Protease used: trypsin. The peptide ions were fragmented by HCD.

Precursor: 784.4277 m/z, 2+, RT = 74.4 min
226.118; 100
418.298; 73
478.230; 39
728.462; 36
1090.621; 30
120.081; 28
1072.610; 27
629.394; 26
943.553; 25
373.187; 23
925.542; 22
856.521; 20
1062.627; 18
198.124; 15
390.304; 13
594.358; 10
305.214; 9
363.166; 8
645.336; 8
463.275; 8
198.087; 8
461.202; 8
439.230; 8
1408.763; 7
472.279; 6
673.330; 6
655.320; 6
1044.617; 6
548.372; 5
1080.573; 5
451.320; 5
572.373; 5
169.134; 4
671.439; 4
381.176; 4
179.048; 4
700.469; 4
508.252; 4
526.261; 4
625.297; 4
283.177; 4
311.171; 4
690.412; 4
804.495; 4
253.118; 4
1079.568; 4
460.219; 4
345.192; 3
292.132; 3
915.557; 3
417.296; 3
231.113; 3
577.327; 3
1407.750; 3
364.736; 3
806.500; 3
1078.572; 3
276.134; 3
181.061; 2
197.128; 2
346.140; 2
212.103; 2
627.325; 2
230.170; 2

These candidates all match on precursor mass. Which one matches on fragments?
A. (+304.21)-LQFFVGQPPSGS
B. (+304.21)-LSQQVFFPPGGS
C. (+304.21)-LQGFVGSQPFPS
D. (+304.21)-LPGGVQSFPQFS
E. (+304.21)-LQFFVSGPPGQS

Choice D, (+304.21)-LPGGVQSFPQFS. For the b and y ions, the match counts are 1 for A, 1 for B, 1 for C, 11 for D and 1 for E.

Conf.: 0.99
Interpreted peaks: int. PQ = 226.118; b_1 = 418.298; y_4 = 478.230; b_5 = 728.462; b_8 = 1090.621; immonium F = 120.081; b_8-H2O = 1072.610; b_4 = 629.394; b_7 = 943.553; int. FPQ = 373.187; b_7-H2O = 925.542; b_6 = 856.521; a_8 = 1062.627; int. PQ-CO = 198.124; a_1 = 390.304; intact tag = 305.214; y_3-H2O = 363.166; y_4-NH3 = 461.202; int. PGGVQ = 439.230; b_3 = 572.373; y_3 = 381.176; a_5 = 700.469; int. PGGVQS = 526.261; y_5 = 625.297; int. PGGV = 311.171; y_2 = 253.118; y_4-H2O = 460.219; a_7 = 915.557; int. QF = 276.134; int. PGG = 212.103